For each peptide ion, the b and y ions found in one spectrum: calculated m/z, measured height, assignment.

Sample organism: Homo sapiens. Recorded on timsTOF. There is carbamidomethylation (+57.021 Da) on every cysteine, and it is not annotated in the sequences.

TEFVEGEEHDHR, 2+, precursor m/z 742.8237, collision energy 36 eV
231.098	78.08 b2
312.178	64.40 y2
822.349	61.62 y6
879.370	67.14 y7
1008.413	100.00 y8

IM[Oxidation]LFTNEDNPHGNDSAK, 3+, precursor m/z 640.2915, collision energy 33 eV
261.127	52.20 b2
305.182	23.47 y3
374.211	22.17 b3
413.196	55.22 y8^2
420.209	31.74 y4
470.218	51.32 y9^2
521.279	12.61 b4
527.731	38.26 y10^2
534.252	14.34 y5
591.273	100.00 y6
592.252	23.05 y11^2
622.327	27.39 b5
649.274	56.54 y12^2
699.798	46.09 y13^2
728.332	27.39 y7
736.370	53.91 b6
773.332	50.88 y14^2
807.846	30.00 b14^2
825.385	63.04 y8
829.874	60.89 y15^2
865.412	58.25 b7
903.392	38.70 y16^2
939.428	36.96 y9
1054.455	13.48 y10
1094.482	18.70 b9
1183.497	22.17 y11
1297.540	27.83 y12
1398.588	4.78 y13

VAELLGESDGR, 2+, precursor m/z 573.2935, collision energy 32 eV
300.155	24.38 b3
413.239	42.50 b4
434.199	53.12 y4
563.242	64.99 y5
620.263	100.00 y6
733.348	56.25 y7
846.432	60.64 y8
975.474	39.99 y9
1046.511	30.62 y10

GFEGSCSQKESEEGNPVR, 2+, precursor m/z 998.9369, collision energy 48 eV
371.240	72.27 y3
391.161	100.00 b4
478.193	55.47 b5
542.305	54.44 y5
638.224	69.29 b6
671.347	79.20 y6
887.422	31.69 y8
1016.464	58.40 y9
1144.559	72.27 y10
1359.650	53.47 y12

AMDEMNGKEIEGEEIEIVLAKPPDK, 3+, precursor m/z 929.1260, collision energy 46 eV
318.112	47.19 b3
359.193	48.80 y3
384.734	100.00 y7^2
434.269	46.41 y8^2
439.181	82.42 b8^2
447.154	36.79 b4
456.245	53.61 y4
490.811	88.82 y9^2
578.195	43.99 b5
584.340	59.18 y5
611.874	78.42 y11^2
653.276	59.18 b12^2
655.377	95.21 y6
676.395	23.21 y12^2
768.461	86.38 y7
867.530	42.41 y8
980.614	54.39 y9
1009.458	20.80 b18^2
1047.570	57.62 y19^2
1109.656	19.20 y10
1119.481	48.80 b10
1222.741	16.80 y11

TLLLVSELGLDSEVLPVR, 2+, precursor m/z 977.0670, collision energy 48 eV
328.223	100.00 b3
441.307	92.38 b4
540.376	49.37 b5
756.450	75.93 b7
914.494	54.44 y8
1084.600	73.44 y10
1413.758	70.90 y13

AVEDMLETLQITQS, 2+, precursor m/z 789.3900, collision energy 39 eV
234.108	79.39 y2
335.156	100.00 y3
415.182	44.34 b4
546.223	46.39 b5
576.299	39.18 y5
659.307	75.24 b6
689.383	40.21 y6
788.349	83.50 b7
790.430	77.34 y7
889.397	60.84 b8
1002.481	39.18 b9
1243.624	86.62 b11